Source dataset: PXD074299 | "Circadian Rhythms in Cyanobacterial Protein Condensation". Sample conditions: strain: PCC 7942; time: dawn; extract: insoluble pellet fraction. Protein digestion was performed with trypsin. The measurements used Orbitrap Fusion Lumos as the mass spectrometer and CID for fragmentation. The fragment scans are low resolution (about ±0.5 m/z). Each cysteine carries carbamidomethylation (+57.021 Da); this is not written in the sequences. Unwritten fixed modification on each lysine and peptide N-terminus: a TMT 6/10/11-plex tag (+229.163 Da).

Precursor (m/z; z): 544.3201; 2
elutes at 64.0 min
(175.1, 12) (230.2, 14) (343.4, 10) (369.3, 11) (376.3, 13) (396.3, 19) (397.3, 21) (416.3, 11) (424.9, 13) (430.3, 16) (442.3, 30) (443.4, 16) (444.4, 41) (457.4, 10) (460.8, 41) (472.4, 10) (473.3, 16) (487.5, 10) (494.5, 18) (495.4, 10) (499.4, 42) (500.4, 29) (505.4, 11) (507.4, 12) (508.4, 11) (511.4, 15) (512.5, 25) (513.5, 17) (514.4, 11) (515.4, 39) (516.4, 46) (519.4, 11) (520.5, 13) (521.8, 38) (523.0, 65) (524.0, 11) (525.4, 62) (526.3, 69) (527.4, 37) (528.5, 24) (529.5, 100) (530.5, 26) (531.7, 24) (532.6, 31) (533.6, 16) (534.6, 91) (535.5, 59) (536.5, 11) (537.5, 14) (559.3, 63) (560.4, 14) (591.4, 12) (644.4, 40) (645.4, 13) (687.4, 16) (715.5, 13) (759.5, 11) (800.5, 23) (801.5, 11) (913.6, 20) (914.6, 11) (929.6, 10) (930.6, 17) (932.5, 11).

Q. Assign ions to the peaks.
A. y4+ 529.5, b3+ 559.3, b2+ 444.4, y5+ 644.4, y4+ isotope 530.5, b5+ 800.5, b6+ 913.6, b4+ 687.4, b3+ isotope 560.4, y5+ isotope 645.4, y1+ 175.1, a2+ 416.3, b6+ isotope 914.6, y6+ 759.5, b5+ isotope 801.5

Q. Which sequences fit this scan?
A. VDDQIIR (confident, 99%)